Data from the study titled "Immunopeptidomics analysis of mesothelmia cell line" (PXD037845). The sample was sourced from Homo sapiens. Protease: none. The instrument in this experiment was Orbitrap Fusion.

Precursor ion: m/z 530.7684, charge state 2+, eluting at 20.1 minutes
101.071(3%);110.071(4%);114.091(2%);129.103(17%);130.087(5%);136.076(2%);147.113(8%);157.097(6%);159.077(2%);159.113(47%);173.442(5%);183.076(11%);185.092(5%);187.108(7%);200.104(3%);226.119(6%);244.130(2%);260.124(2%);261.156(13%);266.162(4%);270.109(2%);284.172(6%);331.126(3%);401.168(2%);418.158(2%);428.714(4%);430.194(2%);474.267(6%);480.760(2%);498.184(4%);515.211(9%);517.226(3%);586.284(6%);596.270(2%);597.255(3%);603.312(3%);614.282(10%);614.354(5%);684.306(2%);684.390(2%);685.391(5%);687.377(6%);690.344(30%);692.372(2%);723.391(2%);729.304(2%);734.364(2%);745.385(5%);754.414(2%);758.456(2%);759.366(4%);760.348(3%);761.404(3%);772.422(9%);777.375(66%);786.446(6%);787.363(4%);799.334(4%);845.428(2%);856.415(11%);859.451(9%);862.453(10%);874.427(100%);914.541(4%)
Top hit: SVPSSENVNK
Confidence: near certain
Not ruled out: n/a
Formula: C43H73N13O18 | Monoisotopic mass: 1059.5197 Da | Mass error: +2.4 ppm | Share of listed intensity explained: 71% | Cleavages seen: 7 of 9 | Protein: E3 ubiquitin-protein ligase NEDD4 (NEDD4, P46934) | Location: 73-82 | Taxon: Homo sapiens | Order not shown by the fragments: S1-V2, N7-V8
Peaks accounted for: y8 at 874.43 | y7 at 777.38 | a2 at 159.11 | y6 at 690.34 | y1-H2O at 129.10 | y2 at 261.16 | y8-H2O at 856.42 | internal PSSENV at 614.28 | internal PSSEN at 515.21 | y1 at 147.11 | b2 at 187.11 | y4 at 474.27 | internal PS-CO at 157.10 | y5-NH3 at 586.28 | internal PS at 185.09 | y1-NH3 at 130.09 | y8-H2O++ at 428.71 | y7-H2O at 759.37 | y5 at 603.31 | y7-NH3 at 760.35 | internal SEN at 331.13 | y2-NH3 at 244.13 | internal SSEN at 418.16 | internal SENV at 430.19 | internal PSSE at 401.17